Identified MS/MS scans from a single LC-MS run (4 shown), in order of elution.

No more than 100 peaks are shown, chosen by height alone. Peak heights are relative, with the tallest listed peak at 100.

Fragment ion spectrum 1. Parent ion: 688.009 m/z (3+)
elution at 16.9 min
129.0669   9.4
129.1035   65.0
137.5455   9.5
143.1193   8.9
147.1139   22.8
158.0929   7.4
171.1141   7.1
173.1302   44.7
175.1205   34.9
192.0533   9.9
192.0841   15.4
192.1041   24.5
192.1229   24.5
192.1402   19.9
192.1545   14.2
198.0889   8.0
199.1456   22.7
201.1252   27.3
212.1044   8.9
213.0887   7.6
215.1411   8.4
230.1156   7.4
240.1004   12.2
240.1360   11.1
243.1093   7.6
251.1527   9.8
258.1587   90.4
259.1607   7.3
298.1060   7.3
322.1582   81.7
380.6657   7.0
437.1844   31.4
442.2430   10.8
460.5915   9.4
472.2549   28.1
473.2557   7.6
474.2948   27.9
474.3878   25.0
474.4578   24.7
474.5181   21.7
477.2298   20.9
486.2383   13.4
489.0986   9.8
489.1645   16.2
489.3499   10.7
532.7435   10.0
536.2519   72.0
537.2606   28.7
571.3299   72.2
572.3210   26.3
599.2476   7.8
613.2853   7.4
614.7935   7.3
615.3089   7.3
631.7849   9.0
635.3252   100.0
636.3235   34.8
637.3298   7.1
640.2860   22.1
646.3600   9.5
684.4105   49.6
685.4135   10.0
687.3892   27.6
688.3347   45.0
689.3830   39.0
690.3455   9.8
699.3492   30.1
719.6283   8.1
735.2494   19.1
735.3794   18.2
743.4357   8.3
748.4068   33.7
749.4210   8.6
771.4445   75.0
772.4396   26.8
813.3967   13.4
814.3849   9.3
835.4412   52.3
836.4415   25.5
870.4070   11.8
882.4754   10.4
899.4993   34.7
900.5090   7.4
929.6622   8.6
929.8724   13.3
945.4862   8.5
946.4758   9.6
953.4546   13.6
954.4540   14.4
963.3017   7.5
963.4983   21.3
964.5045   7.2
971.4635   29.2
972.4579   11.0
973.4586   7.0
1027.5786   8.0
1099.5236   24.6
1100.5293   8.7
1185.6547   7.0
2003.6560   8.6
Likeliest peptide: KAGGQEQNGTQQSIVVDM(ox)R
Posterior probability: 99%
Peaks accounted for:
- y1-NH3, 158.0929
- y1, 175.1205
- b3-NH3, 240.1360
- internal GGQ, 243.1093
- y2-CH4SO, 258.1587
- y2-CH4SO isotope, 259.1607
- y2, 322.1582
- y3, 437.1844
- b5, 442.2430
- y4-CH4SO, 472.2549
- y4-CH4SO isotope, 473.2557
- b10-H2O++, 477.2298
- b10++, 486.2383
- y4, 536.2519
- y5, 635.3252
- y5 isotope, 636.3235
- y5 2nd isotope, 637.3298
- y6-CH4SO, 684.4105
- y6-CH4SO isotope, 685.4135
- b7, 699.3492
- y6, 748.4068
- y7-CH4SO, 771.4445
- b8, 813.3967
- y7, 835.4412
- y7 isotope, 836.4415
- b9, 870.4070
- y8-CH4SO, 899.4993
- y8-CH4SO isotope, 900.5090
- y8-H2O, 945.4862
- y8-NH3, 946.4758
- b10-H2O, 953.4546
- b10-H2O isotope, 954.4540
- y8, 963.4983
- y8 isotope, 964.5045
- b10, 971.4635
- b11, 1099.5236
- b11 isotope, 1100.5293

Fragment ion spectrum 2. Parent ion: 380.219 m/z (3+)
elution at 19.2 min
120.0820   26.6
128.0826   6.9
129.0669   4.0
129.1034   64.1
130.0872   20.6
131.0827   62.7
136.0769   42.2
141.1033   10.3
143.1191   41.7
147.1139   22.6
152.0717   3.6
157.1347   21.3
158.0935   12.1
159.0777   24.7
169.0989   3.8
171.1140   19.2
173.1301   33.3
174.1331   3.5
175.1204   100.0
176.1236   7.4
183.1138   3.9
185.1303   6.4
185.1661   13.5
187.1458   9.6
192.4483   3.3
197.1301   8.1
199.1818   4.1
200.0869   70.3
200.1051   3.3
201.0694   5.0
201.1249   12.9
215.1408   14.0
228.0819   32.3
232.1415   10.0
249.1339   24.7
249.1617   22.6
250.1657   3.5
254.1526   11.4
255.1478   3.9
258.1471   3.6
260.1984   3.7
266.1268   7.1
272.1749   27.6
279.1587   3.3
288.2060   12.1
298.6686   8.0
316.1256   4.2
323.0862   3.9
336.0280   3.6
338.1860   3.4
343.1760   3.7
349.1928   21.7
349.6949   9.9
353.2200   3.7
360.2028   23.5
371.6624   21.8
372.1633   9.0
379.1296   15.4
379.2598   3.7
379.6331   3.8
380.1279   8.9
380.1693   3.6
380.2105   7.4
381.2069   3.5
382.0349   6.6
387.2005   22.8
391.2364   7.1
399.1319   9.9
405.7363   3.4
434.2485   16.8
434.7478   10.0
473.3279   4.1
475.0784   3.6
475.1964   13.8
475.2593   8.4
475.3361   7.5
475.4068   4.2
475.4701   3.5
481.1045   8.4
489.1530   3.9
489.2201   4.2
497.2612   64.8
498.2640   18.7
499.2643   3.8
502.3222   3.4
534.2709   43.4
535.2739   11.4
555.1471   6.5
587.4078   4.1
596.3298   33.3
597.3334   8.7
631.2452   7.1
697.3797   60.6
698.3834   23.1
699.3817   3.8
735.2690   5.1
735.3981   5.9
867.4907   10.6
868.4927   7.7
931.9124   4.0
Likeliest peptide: SALGITVHQGR
Posterior probability: 99%
Peaks accounted for:
- a2, 131.0827
- y1-NH3, 158.0935
- b2, 159.0777
- y1, 175.1204
- y1 isotope, 176.1236
- y2, 232.1415
- y4++, 249.1339
- b3-H2O, 254.1526
- y5++, 298.6686
- internal TVH, 338.1860
- y3-NH3, 343.1760
- y6++, 349.1928
- y6++ isotope, 349.6949
- y3, 360.2028
- y7++, 405.7363
- y8++, 434.2485
- y8++ isotope, 434.7478
- y4, 497.2612
- y4 isotope, 498.2640
- y4 2nd isotope, 499.2643
- y5, 596.3298
- y5 isotope, 597.3334
- y6, 697.3797
- y6 isotope, 698.3834
- y6 2nd isotope, 699.3817
- y8, 867.4907
- y8 isotope, 868.4927

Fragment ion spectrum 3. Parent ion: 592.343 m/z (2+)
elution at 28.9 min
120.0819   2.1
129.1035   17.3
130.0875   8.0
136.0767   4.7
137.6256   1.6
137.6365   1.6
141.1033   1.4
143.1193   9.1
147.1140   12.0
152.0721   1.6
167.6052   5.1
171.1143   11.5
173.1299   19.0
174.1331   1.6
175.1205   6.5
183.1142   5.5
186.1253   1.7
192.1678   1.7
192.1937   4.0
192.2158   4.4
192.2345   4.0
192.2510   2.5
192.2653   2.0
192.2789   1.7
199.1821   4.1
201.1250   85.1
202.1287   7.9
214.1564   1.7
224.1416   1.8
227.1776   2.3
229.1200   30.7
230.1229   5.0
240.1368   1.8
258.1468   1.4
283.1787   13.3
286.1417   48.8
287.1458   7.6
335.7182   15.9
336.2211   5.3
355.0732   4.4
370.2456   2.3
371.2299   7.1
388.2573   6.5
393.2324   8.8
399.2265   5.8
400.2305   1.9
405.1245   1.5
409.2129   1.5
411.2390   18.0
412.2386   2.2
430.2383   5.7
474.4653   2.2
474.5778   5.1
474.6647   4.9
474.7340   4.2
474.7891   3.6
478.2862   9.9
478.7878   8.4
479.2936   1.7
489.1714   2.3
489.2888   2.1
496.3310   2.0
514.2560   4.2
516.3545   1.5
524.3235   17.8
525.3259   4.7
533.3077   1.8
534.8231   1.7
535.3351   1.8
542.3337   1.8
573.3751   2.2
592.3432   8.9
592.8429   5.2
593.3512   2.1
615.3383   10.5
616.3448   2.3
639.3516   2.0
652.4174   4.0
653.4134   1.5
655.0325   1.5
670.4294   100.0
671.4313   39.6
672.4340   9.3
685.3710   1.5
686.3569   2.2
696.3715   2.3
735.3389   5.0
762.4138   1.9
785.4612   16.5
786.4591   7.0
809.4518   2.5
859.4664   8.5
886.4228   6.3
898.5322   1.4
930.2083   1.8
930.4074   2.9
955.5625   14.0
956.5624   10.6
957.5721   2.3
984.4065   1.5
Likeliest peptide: DLGLDPGKQIK
Posterior probability: 99%
Peaks accounted for:
- y1-H2O, 129.1035
- y1-NH3, 130.0875
- internal LG-CO, 143.1193
- y1, 147.1140
- internal LG, 171.1143
- internal GK, 186.1253
- a2, 201.1250
- a2 isotope, 202.1287
- b2, 229.1200
- b2 isotope, 230.1229
- a3, 258.1468
- internal PGK, 283.1787
- b3, 286.1417
- b3 isotope, 287.1458
- y6++, 335.7182
- y6++ isotope, 336.2211
- y3-H2O, 370.2456
- y3-NH3, 371.2299
- y3, 388.2573
- y7++, 393.2324
- b4, 399.2265
- b4 isotope, 400.2305
- internal PGKQ, 411.2390
- internal PGKQ isotope, 412.2386
- y9++, 478.2862
- y9++ isotope, 478.7878
- y9++ 2nd isotope, 479.2936
- b5, 514.2560
- y4, 516.3545
- internal PGKQI, 524.3235
- internal PGKQI isotope, 525.3259
- y10++, 534.8231
- y5, 573.3751
- precursor++, 592.3432
- precursor++ isotope, 592.8429
- y6, 670.4294
- y6 isotope, 671.4313
- y6 2nd isotope, 672.4340
- y7, 785.4612
- y7 isotope, 786.4591
- y9, 955.5625
- y9 isotope, 956.5624
- y9 2nd isotope, 957.5721

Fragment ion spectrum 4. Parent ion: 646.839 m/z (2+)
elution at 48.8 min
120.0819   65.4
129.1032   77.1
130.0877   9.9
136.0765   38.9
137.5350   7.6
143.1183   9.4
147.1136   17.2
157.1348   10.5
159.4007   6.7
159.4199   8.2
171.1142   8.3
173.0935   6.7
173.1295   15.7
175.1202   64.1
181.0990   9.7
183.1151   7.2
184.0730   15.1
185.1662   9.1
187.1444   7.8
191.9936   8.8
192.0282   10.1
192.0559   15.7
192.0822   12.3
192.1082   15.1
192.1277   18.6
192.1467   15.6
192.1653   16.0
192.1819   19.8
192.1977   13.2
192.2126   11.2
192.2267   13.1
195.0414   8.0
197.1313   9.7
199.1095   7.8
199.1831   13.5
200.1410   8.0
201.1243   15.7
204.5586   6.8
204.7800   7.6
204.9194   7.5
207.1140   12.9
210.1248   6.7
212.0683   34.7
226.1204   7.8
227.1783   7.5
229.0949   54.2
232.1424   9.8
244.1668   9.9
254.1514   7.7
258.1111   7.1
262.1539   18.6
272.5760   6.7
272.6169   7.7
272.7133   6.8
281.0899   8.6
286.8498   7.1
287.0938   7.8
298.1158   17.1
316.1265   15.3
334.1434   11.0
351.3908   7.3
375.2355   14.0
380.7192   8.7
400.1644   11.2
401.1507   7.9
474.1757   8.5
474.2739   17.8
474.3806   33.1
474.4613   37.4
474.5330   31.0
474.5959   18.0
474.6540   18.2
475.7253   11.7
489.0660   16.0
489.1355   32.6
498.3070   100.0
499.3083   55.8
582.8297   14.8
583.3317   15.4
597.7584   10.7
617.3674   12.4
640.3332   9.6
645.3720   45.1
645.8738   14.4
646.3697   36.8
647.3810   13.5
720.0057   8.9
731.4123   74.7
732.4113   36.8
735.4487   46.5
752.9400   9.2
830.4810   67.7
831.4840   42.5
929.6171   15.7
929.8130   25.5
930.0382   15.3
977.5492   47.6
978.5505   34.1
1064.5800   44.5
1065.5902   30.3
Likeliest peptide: NNSFVNEIISR
Posterior probability: 99%
Peaks accounted for:
- immonium F, 120.0819
- y1, 175.1202
- b2-NH3, 212.0683
- b2, 229.0949
- y2, 262.1539
- b3-H2O, 298.1158
- b3, 316.1265
- y3, 375.2355
- y5, 617.3674
- y6, 731.4123
- y6 isotope, 732.4113
- y7, 830.4810
- y7 isotope, 831.4840
- y8, 977.5492
- y8 isotope, 978.5505
- y9, 1064.5800
- y9 isotope, 1065.5902

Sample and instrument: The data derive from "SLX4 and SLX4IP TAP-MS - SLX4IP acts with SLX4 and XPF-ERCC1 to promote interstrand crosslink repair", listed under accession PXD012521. In terms of species, the sample is from Homo sapiens. Sample details: strain: HEK293T; material: cells; treatment: mitomycin C; dose: 100 ng/ml; time: 24 h; extract: tandem affinity purification (streptavidin and S-protein beads). The sample was digested using trypsin. Instrument: Q Exactive, HCD.